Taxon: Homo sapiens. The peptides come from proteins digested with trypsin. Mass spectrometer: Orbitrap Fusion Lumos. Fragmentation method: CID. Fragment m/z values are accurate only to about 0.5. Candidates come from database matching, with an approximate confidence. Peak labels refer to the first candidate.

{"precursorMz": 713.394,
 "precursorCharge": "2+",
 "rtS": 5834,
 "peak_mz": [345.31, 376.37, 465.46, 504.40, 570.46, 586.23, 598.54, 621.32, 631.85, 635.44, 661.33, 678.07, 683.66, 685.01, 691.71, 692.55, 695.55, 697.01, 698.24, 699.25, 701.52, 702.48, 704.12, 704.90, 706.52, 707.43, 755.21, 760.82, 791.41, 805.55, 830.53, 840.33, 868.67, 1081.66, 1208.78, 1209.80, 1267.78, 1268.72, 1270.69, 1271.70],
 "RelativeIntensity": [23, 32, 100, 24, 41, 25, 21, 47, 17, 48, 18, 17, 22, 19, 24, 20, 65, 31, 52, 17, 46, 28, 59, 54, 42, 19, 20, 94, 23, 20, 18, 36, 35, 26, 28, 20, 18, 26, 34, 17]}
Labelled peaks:
376.37 → y1
504.40 → y2
635.44 → y3
706.52 → y4
805.55 → y5
1081.66 → y7
345.31 → b1
621.32 → b3
791.41 → b5
704.12 → prec-18^2
707.43 → y4 isotope
Candidate: [TMT6plex]-DFEVAMQK[TMT6plex], high, 99%
PTMs: a TMT 6/10/11-plex tag on the N-terminus and a TMT 6/10/11-plex tag on K8 | Monoisotopic mass: 1424.7739 Da | Share of listed intensity explained: 27% | Bond coverage: 6 of 7 | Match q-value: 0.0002 | Source protein: ATPase family AAA domain-containing protein 2 (ATAD2, Q6PL18) | Protein positions: 678-685 | Measured neutral mass: 1424.773 Da